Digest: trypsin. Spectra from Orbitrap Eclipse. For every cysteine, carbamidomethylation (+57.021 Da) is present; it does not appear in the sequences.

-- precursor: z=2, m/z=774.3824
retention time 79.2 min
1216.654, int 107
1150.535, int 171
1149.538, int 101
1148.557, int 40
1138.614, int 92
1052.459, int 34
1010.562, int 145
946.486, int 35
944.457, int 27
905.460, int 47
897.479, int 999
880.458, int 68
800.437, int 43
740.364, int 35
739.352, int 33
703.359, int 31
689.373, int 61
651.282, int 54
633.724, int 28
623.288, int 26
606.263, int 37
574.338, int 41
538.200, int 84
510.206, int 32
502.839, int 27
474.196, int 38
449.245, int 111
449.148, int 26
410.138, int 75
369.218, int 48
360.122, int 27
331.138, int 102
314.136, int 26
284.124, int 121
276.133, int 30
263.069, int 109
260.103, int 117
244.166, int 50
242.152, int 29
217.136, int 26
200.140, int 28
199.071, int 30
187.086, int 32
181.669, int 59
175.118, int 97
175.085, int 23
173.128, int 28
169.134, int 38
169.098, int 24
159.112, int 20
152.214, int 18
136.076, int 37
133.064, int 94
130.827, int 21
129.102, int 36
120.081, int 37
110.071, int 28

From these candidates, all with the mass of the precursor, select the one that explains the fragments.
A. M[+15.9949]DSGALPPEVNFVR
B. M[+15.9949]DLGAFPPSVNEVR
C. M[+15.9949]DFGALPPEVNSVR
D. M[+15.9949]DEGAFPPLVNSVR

(C)

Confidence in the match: very strong
Ion assignments:
120.081 imm F
175.118 y_1
199.071 b_2-CH4SO
242.152 int. GAL
263.069 b_2
276.133 int. FGA
410.138 b_3
449.148 b_4-H2O
449.245 y_8^2
474.196 b_5-CH4SO
538.200 b_5
574.338 y_5
623.288 a_6
651.282 b_6
703.359 y_6
800.437 y_7
880.458 y_8-NH3
897.479 y_8
1010.562 y_9
1138.614 y_11